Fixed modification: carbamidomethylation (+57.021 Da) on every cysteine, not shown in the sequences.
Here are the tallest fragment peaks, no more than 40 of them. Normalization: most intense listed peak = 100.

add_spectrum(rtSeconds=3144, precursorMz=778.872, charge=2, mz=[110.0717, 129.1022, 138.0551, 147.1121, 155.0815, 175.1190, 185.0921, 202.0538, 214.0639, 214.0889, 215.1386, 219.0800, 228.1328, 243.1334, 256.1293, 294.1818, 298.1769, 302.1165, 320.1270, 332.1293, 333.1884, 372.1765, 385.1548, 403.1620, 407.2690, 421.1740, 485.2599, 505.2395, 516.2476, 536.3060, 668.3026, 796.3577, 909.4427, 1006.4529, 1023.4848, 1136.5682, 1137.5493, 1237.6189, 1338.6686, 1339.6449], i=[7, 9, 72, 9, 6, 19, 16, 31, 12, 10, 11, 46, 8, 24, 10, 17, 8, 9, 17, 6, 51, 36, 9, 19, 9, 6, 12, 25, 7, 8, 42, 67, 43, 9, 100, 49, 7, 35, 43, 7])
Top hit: AM(ox)TTLNIQYGDSAR
Estimated confidence: confident, 99%
Modified residues: oxidation on M2 | Formula: C64H105N19O24S | Theoretical neutral mass: 1555.7301 Da | Matched intensity: 67% | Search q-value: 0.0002 | Measured neutral mass: 1555.729 Da | Residues the ladder does not order: A1-M2, G10-D11, S12-A13
Peak identities: 1023.48 is y9 | 796.36 is y7 | 333.19 is y3 | 1136.57 is y10 | 219.08 is b2 | 909.44 is y8 | 1338.67 is y12 | 668.30 is y6 | 1237.62 is y11 | 505.24 is y5 | 403.16 is b4-H2O | 175.12 is y1 | 320.13 is b3 | 215.14 is int TL | 256.13 is b3-CH4SO | 1006.45 is y9-NH3 | 302.12 is b3-H2O | 228.13 is int LN | 516.25 is b5-H2O | 421.17 is b4 | 155.08 is b2-CH4SO

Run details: Species listed for the study: Bos taurus and Mus musculus. Experimental condition: material: retina serial section; section number: 1. Enzyme used for proteolysis: trypsin. Spectra were recorded on Q Exactive HF using HCD fragmentation.